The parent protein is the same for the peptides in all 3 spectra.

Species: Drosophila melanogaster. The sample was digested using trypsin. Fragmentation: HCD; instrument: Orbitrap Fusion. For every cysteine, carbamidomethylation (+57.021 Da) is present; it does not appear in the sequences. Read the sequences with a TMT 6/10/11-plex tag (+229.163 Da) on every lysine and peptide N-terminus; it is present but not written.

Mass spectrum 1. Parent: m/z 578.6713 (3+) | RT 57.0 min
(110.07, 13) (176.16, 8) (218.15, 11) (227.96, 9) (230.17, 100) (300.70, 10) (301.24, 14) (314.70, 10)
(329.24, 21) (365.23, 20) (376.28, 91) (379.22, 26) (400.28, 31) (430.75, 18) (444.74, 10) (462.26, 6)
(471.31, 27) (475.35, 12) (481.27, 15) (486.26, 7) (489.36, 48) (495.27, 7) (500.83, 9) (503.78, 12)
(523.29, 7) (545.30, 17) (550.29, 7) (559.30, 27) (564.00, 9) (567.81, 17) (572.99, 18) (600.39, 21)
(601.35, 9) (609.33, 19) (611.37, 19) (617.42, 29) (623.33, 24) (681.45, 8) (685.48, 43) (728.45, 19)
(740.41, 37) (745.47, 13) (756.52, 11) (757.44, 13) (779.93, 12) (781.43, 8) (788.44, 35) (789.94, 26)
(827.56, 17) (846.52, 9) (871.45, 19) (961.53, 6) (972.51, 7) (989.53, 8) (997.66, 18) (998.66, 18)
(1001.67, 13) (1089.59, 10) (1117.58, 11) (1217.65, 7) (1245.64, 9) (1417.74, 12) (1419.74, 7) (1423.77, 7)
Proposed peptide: LREEMTQQLK (confidence 0.99)
Fragment ions: {"230.17": "whole tag", "314.70": "b3++", "376.28": "y1", "379.22": "b4++", "444.74": "b5++", "486.26": "b6-H2O++", "489.36": "y2", "495.27": "b6++", "545.30": "y7-NH3++", "550.29": "b7-H2O++", "559.30": "b7++", "572.99": "p-NH3+++", "609.33": "y8-H2O++", "611.37": "b3-NH3", "617.42": "y3", "623.33": "b8++", "728.45": "y4-NH3", "740.41": "b4-NH3", "745.47": "y4", "757.44": "b4", "846.52": "y5", "871.45": "b5-NH3", "961.53": "a6", "972.51": "b6-NH3", "989.53": "b6", "1089.59": "y7-NH3", "1117.58": "b7", "1217.65": "a8", "1245.64": "b8"}

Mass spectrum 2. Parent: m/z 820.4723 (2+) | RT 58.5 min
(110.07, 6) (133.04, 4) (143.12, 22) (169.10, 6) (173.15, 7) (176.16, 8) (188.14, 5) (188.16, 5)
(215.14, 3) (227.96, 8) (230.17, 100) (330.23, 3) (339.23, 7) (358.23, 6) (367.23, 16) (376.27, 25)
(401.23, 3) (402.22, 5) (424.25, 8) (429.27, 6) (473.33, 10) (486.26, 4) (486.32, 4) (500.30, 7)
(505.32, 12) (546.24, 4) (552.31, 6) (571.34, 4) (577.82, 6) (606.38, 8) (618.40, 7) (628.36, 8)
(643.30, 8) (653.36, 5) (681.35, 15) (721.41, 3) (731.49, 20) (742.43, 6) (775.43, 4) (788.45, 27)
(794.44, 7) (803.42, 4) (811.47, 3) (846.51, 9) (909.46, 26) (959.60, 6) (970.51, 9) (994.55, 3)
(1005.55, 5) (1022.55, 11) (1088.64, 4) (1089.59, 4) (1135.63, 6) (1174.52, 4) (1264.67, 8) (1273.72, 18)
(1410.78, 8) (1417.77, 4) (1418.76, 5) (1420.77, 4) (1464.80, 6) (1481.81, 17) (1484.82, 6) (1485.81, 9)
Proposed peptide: HGQEIDLLEK (confidence 0.99)
Fragment ions: {"110.07": "immonium H", "230.17": "whole tag", "339.23": "a1", "367.23": "b1", "376.27": "y1", "424.25": "b2", "505.32": "y2", "552.31": "b3", "618.40": "y3", "628.36": "y9-H2O++", "653.36": "a4", "681.35": "b4", "731.49": "y4", "794.44": "b5", "811.47": "p-H2O++", "846.51": "y5", "909.46": "b6", "959.60": "y6", "994.55": "a7", "1022.55": "b7", "1088.64": "y7", "1135.63": "b8", "1264.67": "b9", "1273.72": "y9"}

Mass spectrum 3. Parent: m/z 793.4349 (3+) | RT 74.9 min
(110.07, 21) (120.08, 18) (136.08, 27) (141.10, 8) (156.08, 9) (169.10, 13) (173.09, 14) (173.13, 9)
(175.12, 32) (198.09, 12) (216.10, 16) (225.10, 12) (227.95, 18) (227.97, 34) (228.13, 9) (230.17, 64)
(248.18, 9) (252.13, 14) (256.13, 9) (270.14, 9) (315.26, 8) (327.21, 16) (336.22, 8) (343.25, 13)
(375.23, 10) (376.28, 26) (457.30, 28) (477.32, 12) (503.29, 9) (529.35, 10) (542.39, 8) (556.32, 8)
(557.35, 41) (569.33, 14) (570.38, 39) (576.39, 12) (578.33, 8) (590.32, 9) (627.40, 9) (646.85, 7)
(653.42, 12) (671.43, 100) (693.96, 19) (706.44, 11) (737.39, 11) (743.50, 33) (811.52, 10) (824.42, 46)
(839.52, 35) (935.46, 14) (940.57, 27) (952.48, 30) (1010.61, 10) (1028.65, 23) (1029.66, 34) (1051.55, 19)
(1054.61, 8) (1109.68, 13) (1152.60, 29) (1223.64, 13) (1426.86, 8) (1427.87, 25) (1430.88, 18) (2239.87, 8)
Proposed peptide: LNITPATNTATVQSFSQSLR (confidence 0.99)
Fragment ions: {"120.08": "immonium F", "141.10": "internal-PA-CO", "169.10": "internal-PA", "173.09": "internal-AT", "175.12": "y1", "198.09": "internal-TN-H2O", "216.10": "internal-TN", "228.13": "internal-NI", "230.17": "whole tag", "252.13": "internal-TPA-H2O", "270.14": "internal-TPA", "315.26": "a1", "343.25": "b1", "375.23": "y3", "457.30": "b2", "503.29": "y4", "542.39": "a3", "570.38": "b3", "590.32": "y5", "653.42": "b4-H2O", "671.43": "b4", "737.39": "y6", "811.52": "a6", "824.42": "y7", "839.52": "b6", "935.46": "y8-NH3", "940.57": "b7", "952.48": "y8", "1051.55": "y9", "1054.61": "b8", "1152.60": "y10", "1223.64": "y11"}

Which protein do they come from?
Lamin Dm0 (Lam, P08928).

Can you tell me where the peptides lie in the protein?
HGQEIDLLEK (357-366), LREEMTQQLK (371-380), LNITPATNTATVQSFSQSLR (410-429).

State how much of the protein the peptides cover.
Covered: 40 of 622 residues = 6%.